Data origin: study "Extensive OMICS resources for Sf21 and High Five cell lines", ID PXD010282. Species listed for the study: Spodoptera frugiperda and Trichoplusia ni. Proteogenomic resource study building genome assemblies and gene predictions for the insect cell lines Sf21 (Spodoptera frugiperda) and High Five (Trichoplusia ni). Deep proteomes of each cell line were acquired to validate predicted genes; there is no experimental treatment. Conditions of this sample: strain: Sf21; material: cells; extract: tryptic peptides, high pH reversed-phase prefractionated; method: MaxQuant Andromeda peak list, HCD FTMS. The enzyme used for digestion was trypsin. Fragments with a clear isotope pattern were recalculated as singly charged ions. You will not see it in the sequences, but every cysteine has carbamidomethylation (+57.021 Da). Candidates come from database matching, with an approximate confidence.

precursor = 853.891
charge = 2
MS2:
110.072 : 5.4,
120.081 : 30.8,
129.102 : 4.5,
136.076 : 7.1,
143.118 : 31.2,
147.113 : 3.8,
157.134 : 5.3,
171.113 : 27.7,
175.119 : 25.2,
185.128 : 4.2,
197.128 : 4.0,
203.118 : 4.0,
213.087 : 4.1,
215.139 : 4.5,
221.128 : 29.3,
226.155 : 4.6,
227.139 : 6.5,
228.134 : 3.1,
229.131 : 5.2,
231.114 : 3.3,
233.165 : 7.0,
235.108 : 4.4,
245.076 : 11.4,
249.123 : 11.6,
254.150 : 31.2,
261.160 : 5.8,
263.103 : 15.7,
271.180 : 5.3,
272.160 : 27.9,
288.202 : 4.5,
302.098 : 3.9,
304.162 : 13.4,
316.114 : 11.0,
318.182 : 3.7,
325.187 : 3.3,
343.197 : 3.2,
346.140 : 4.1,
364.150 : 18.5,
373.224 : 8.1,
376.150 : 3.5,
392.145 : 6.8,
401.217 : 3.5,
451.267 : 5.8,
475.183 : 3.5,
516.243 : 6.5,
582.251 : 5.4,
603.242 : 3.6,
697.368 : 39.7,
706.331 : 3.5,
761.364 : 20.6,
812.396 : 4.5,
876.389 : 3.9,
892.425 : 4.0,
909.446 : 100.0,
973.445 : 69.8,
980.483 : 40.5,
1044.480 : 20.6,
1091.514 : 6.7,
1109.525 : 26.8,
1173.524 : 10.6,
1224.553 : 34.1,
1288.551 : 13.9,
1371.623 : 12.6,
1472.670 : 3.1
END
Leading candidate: GLTFDEAPDYM[+15.9949]YLR (confidence 0.99)
Elemental formula: C77H111N17O25S | Matched intensity: 86% | Observed mass: 1705.767 Da
Assignments: imm(F) (120.08) | imm(Y) (136.08) | a2 (143.12) | b2 (171.11) | y1 (175.12) | internal LT-H2O (197.13) | internal PD (213.09) | internal LT (215.14) | internal TF-CO (221.13) | internal TF-H2O (231.11) | internal FD-CO (235.11) | internal DE (245.08) | internal TF (249.12) | b3-H2O (254.15) | internal FD (263.10) | y2-NH3 (271.18) | b3 (272.16) | y2 (288.20) | internal DEA (316.11) | internal TFD-H2O (346.14) | internal TFD (364.15) | internal PDY (376.15) | internal FDE (392.15) | b4-H2O (401.22) | y3 (451.27) | b5-H2O (516.24) | y5-CH4SO (697.37) | y5 (761.36) | y6-CH4SO (812.40) | y6 (876.39) | y7-CH4SO (909.45) | y7 (973.45) | y8-CH4SO (980.48) | y8 (1044.48) | y9-CH4SO (1109.53) | y9 (1173.52) | y10-CH4SO (1224.55) | y10 (1288.55) | y11-CH4SO (1371.62) | y12-CH4SO (1472.67)